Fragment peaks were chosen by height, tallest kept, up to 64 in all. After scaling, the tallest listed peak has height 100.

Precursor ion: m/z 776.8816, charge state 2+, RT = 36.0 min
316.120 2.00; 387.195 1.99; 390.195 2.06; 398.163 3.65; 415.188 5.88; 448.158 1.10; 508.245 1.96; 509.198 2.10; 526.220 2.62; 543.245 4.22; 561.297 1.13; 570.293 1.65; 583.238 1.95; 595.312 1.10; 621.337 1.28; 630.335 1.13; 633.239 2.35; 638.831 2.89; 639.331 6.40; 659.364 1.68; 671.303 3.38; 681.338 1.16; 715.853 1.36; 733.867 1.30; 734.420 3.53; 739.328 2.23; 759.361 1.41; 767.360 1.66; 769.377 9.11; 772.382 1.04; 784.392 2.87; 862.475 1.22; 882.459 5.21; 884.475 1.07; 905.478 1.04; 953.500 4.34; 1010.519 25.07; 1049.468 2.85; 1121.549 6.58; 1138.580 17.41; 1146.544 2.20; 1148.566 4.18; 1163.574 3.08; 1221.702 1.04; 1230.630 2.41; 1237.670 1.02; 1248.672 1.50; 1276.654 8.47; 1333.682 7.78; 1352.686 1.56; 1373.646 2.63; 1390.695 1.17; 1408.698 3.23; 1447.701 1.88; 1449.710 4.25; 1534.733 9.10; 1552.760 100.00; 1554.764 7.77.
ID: SGGNVQGAIEHLLGGGS (99%)
Formula: C64H105N21O24
Calculated monoisotopic mass: 1551.7641 Da
Bond coverage: 12 of 16
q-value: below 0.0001
Species: Periconia digitata
Precursor neutral mass: 1551.749 Da
Peak labels: [(390.195, "y5"), (769.377, "y8"), (882.459, "y9"), (953.500, "y10"), (1010.519, "y11"), (1138.580, "y12"), (1408.698, "y15"), (316.120, "b4"), (415.188, "b5"), (543.245, "b6"), (671.303, "b8"), (784.392, "b9"), (1163.574, "b12"), (1276.654, "b13"), (638.831, "b13^2"), (1333.682, "b14"), (1390.695, "b15"), (1447.701, "b16"), (1121.549, "y12-NH3"), (398.163, "b5-NH3"), (526.220, "b6-NH3"), (583.238, "b7-NH3"), (767.360, "b9-NH3"), (1146.544, "b12-NH3"), (1373.646, "b15-NH3"), (715.853, "b16-NH3^2"), (387.195, "a5"), (1552.760, "p")]

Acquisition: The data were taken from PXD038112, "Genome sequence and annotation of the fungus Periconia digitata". Source organism: Periconia digitata. Conditions of this sample: strain: Y3 (CNCM I-4278); material: mycelium. Cleaved with trypsin. MS/MS acquired on timsTOF Pro.